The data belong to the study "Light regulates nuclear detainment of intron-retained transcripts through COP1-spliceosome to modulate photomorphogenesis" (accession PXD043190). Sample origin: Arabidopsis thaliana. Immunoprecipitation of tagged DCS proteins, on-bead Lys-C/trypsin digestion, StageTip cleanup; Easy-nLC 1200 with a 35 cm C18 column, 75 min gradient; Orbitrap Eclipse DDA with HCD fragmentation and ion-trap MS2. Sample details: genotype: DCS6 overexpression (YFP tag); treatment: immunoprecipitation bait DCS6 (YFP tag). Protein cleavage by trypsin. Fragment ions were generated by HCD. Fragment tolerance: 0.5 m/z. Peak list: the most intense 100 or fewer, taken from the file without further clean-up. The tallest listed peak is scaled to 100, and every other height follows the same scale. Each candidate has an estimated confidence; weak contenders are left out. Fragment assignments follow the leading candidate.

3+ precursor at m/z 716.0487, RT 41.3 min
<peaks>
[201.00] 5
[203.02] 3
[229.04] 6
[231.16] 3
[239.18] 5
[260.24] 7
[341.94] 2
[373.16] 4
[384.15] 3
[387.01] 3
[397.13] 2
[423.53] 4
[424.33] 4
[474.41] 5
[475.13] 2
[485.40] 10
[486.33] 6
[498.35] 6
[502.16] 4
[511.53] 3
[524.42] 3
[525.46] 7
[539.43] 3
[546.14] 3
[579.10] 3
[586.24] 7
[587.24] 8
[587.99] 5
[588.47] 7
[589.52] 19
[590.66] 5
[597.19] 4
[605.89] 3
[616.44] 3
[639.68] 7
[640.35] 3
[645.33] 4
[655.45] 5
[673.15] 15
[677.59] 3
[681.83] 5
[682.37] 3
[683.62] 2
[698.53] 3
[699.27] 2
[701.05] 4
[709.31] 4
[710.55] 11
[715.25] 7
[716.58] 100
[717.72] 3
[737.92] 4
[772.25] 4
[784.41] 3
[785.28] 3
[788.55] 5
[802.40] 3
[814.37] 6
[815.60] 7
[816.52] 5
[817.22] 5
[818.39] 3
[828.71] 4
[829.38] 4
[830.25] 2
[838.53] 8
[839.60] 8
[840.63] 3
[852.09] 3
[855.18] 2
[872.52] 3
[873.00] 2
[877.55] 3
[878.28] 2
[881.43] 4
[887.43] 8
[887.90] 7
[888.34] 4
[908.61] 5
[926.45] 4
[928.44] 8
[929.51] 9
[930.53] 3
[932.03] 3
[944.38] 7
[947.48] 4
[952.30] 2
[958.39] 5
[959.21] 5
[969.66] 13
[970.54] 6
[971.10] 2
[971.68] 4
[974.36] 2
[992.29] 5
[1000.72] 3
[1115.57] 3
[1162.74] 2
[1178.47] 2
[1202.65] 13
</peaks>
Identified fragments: y2+ 260.24, y3+ 373.16, y8+ 872.52, y9+ 969.66, y9++ 485.40, y13++ 681.83, y14+++ 498.35, y17+++ 639.68, b2+ 231.16, b5+ 655.45, b6+ 784.41, b10++ 589.52, b16++ 887.43, b17++ 944.38, b18++ 1000.72, b8-H2O+ 974.36, a2+ 203.02, y13-H2O++ or b12++ 673.15, y9+ iso1 970.54
Proposed sequence: TETHWEAHGKPAVETVILK 99%
Modifications: none
Calculated mass: 2145.1219 Da
Precursor error: +1.1 ppm
Share of listed intensity explained: 23%
Backbone bonds with an ion: 8 of 18
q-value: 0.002
Termini: one end was not made by the enzyme